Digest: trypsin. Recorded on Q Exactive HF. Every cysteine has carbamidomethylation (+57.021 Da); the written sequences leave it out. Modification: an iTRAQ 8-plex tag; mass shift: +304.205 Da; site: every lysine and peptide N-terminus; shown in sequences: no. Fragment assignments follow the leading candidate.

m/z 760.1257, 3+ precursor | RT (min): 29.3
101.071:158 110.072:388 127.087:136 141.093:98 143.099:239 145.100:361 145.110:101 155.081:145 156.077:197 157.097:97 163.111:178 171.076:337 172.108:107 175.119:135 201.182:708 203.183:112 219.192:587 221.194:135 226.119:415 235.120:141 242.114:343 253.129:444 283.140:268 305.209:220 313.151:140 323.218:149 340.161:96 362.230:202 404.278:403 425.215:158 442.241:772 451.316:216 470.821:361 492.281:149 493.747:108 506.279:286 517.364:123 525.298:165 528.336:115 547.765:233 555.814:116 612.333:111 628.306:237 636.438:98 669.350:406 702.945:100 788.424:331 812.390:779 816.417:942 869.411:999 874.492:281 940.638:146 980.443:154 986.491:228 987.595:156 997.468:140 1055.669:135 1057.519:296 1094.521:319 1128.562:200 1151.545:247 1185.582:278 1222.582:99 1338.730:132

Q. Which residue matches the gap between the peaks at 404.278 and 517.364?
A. Spacing 113.086 -> leucine or isoleucine (L/I), residue mass 113.084.

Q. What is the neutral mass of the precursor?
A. Applying (m/z − 1.00728) × 3 yields 2277.355 Da.

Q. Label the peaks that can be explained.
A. 451.316 (y1+), 940.638 (y3+), 470.821 (y3++), 1055.669 (y4+), 528.336 (y4++), 702.945 (y7++), 404.278 (b1+), 517.364 (b2+), 874.492 (b6+), 506.279 (b7++), 555.814 (b8++), 1338.730 (b10+), 110.072 (immonium H), 305.209 (tag ion)

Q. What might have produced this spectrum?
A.
1. VINAGDHVIN[Deamidated]GKK | high, 99%